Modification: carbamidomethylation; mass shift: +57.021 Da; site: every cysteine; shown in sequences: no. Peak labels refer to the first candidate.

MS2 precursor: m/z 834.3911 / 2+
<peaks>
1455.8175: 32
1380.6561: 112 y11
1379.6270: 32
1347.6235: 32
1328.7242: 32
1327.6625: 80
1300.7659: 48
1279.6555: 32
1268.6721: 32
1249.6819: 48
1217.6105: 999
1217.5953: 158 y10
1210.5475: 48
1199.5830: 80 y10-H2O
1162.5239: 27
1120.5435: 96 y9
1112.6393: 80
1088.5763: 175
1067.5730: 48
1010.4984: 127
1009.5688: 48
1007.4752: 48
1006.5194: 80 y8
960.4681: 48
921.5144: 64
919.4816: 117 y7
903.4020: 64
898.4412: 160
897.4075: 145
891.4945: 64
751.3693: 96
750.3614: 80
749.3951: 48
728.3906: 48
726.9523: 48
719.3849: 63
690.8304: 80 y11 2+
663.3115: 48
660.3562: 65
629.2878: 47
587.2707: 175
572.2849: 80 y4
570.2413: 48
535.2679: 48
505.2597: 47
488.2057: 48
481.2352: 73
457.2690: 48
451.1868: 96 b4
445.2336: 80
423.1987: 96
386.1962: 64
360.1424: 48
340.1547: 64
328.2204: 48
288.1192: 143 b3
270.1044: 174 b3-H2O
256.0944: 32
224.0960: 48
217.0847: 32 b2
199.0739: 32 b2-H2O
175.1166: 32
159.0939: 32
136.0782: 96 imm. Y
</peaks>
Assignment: ESAYPNSSLFMFFK
Conf.: 0.99
Modified residues: none | Precursor mass error: -1.5 ppm | Matched intensity: 25% | Bonds covered: 7 of 13 | Residues whose order the peaks leave open: E1-S2, S8-F10, M11-K14

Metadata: Digestion of the proteins employed trypsin.